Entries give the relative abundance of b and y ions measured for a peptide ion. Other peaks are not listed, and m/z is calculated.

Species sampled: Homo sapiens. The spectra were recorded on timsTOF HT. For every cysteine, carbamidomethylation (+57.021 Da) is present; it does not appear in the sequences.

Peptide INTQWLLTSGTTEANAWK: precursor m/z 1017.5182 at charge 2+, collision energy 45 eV
329.182 (1000) [b3]
333.192 (411) [y2]
457.241 (536) [b4]
643.320 (286) [b5]
718.352 (571) [y6]
756.404 (333) [b6]
819.400 (161) [y7]
869.488 (274) [b7]
920.447 (435) [y8]
970.536 (149) [b8]
977.469 (512) [y9]
1064.501 (286) [y10]
1165.548 (423) [y11]
1278.632 (369) [y12]

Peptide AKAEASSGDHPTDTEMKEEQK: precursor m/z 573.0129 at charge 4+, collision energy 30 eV
396.700 (714) [y6++]
477.717 (571) [b10++]
533.257 (1000) [y4]
661.352 (593) [y5]
668.308 (493) [y11++]
684.805 (564) [b14++]
749.326 (628) [b15++]
817.369 (379) [b9]
909.894 (757) [y16++]
945.413 (593) [y17++]
1009.934 (622) [y18++]

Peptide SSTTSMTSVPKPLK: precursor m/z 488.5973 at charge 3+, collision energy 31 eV
260.197 (307) [y2]
341.237 (117) [y6++]
357.250 (307) [y3]
500.797 (645) [y9++]
582.397 (1000) [y5]
594.836 (541) [y11++]
681.466 (307) [y6]
696.287 (190) [b7]
768.498 (151) [y7]
869.545 (563) [y8]
1000.586 (368) [y9]
1087.618 (879) [y10]

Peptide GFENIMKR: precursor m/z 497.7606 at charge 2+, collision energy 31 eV
303.214 (844) [y2]
334.140 (1000) [b3]
434.254 (694) [y3]
547.338 (653) [y4]
661.381 (340) [y5]
790.424 (483) [y6]

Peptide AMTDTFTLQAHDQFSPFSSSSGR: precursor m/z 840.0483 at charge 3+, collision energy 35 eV
304.133 (296) [b3]
406.204 (547) [y4]
412.698 (527) [y8++]
456.215 (586) [y9++]
520.207 (163) [b5]
580.269 (473) [y6]
667.276 (325) [b6]
719.821 (527) [y13++]
727.337 (537) [y7]
730.827 (438) [b13++]
755.339 (360) [y14++]
768.323 (394) [b7]
819.369 (1000) [y15++]
824.390 (133) [y8]
875.911 (369) [y16++]
911.422 (241) [y9]
926.435 (818) [y17++]
999.969 (434) [y18++]
1050.493 (256) [y19++]
1058.490 (153) [y10]
1100.486 (315) [b20++]
1108.006 (315) [y20++]
1158.530 (522) [y21++]
1301.576 (369) [y12]

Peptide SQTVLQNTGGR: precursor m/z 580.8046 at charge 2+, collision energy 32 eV
216.098 (750) [b2]
504.252 (670) [y5]
632.311 (500) [y6]
745.395 (1000) [y7]
844.464 (716) [y8]
945.511 (375) [y9]

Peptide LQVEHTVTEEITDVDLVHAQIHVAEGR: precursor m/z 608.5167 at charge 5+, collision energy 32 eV
559.297 (621) [y10++]
608.831 (411) [y11++]
722.886 (642) [y13++]
781.432 (863) [y7]
807.436 (811) [b7]
909.490 (779) [y8]
980.527 (568) [y9]
1001.521 (1000) [y18++]
1117.586 (989) [y10]

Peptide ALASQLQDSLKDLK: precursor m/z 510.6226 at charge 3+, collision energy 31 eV
256.166 (401) [b3]
260.197 (573) [y2]
343.198 (1000) [b4]
375.224 (287) [y3]
471.256 (236) [b5]
473.764 (465) [y8++]
503.319 (382) [y4]
530.306 (535) [y9++]
594.335 (248) [y10++]
616.403 (306) [y5]
637.851 (650) [y11++]
673.370 (567) [y12++]
703.435 (745) [y6]
729.912 (261) [y13++]
818.462 (644) [y7]
914.458 (331) [b9]
946.520 (344) [y8]
1059.604 (548) [y9]
1274.695 (490) [y11]

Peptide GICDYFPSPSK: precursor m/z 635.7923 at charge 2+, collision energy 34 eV
234.145 (327) [y2]
331.143 (463) [b3]
331.198 (679) [y3]
515.282 (957) [y5]
609.234 (451) [b5]
662.351 (1000) [y6]
825.414 (395) [y7]
940.387 (463) [b8]
940.441 (759) [y8]
1100.472 (815) [y9]
1213.556 (284) [y10]

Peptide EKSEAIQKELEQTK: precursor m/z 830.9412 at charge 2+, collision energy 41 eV
545.257 (714) [b5]
618.346 (964) [y5]
658.341 (655) [b6]
786.399 (631) [b7]
875.483 (690) [y7]
1003.542 (1000) [y8]
1116.626 (345) [y9]
1187.663 (798) [y10]
1285.663 (500) [b11]
1403.738 (512) [y12]

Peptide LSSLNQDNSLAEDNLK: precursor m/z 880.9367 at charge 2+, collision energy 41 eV
374.240 (317) [y3]
802.430 (373) [y7]
872.411 (1000) [b8]
889.463 (516) [y8]
1118.532 (444) [y10]

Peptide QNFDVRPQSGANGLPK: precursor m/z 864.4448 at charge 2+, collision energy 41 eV
244.166 (1000) [y2]
357.250 (875) [y3]
390.177 (625) [b3]
604.273 (575) [b5]
857.426 (950) [b7]
1072.517 (675) [b9]
1129.538 (825) [b10]
1223.686 (763) [y12]
1484.724 (337) [b14]